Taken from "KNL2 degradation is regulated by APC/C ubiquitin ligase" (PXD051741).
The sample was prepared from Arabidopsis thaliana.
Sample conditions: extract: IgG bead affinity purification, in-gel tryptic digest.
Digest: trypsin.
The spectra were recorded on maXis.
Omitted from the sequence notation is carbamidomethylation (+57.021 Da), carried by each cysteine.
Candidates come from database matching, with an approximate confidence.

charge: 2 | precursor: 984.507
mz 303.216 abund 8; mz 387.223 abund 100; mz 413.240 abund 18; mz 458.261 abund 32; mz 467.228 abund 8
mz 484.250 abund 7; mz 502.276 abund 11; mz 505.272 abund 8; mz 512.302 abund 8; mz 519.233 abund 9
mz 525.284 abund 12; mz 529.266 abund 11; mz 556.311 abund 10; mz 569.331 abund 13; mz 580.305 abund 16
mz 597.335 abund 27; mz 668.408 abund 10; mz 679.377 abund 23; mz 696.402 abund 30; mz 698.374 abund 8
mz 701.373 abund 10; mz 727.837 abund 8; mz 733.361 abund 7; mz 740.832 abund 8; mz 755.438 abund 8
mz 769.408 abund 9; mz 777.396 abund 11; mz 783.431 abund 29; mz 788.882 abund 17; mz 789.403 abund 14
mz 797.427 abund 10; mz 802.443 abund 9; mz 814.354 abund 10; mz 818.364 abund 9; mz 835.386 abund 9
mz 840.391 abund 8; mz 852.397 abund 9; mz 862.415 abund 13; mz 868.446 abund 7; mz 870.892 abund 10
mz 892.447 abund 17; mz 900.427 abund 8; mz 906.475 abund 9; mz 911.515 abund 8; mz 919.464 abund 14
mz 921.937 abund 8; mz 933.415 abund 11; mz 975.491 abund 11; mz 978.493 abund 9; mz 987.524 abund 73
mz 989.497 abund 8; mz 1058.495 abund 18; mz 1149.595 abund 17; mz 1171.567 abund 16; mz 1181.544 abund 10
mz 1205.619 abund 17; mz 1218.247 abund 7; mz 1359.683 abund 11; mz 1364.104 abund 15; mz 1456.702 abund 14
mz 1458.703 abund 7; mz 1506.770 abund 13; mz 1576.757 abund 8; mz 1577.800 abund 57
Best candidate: AIVEVGEVLQFYDSDKR [99%]
Modified residues: none
Elemental formula: C88H138N22O29
Explained intensity: 15%
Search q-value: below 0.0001
Residues whose order the peaks leave open: A1-I2, V3-E4, Q10-D13, S14-D15, K16-R17
Interpreted peaks:
mz 303.216 abund 8 (y2); mz 387.223 abund 100 (n/a); mz 413.240 abund 18 (b4); mz 458.261 abund 32 (n/a); mz 467.228 abund 8 (n/a)
mz 484.250 abund 7 (n/a); mz 502.276 abund 11 (n/a); mz 505.272 abund 8 (y4); mz 512.302 abund 8 (b5); mz 519.233 abund 9 (n/a)
mz 525.284 abund 12 (n/a); mz 529.266 abund 11 (n/a); mz 556.311 abund 10 (n/a); mz 569.331 abund 13 (b6); mz 580.305 abund 16 (n/a)
mz 597.335 abund 27 (n/a); mz 668.408 abund 10 (n/a); mz 679.377 abund 23 (n/a); mz 696.402 abund 30 (n/a); mz 698.374 abund 8 (b7)
mz 701.373 abund 10 (n/a); mz 727.837 abund 8 (n/a); mz 733.361 abund 7 (n/a); mz 740.832 abund 8 (n/a); mz 755.438 abund 8 (n/a)
mz 769.408 abund 9 (n/a); mz 777.396 abund 11 (n/a); mz 783.431 abund 29 (n/a); mz 788.882 abund 17 (n/a); mz 789.403 abund 14 (n/a)
mz 797.427 abund 10 (b8); mz 802.443 abund 9 (n/a); mz 814.354 abund 10 (n/a); mz 818.364 abund 9 (n/a); mz 835.386 abund 9 (n/a)
mz 840.391 abund 8 (n/a); mz 852.397 abund 9 (n/a); mz 862.415 abund 13 (n/a); mz 868.446 abund 7 (n/a); mz 870.892 abund 10 (n/a)
mz 892.447 abund 17 (y15^2+); mz 900.427 abund 8 (n/a); mz 906.475 abund 9 (n/a); mz 911.515 abund 8 (n/a); mz 919.464 abund 14 (n/a)
mz 921.937 abund 8 (n/a); mz 933.415 abund 11 (n/a); mz 975.491 abund 11 (parent-H2O^2+); mz 978.493 abund 9 (n/a); mz 987.524 abund 73 (n/a)
mz 989.497 abund 8 (n/a); mz 1058.495 abund 18 (y8); mz 1149.595 abund 17 (n/a); mz 1171.567 abund 16 (y9); mz 1181.544 abund 10 (n/a)
mz 1205.619 abund 17 (n/a); mz 1218.247 abund 7 (n/a); mz 1359.683 abund 11 (n/a); mz 1364.104 abund 15 (n/a); mz 1456.702 abund 14 (y12)
mz 1458.703 abund 7 (n/a); mz 1506.770 abund 13 (n/a); mz 1576.757 abund 8 (n/a); mz 1577.800 abund 57 (n/a)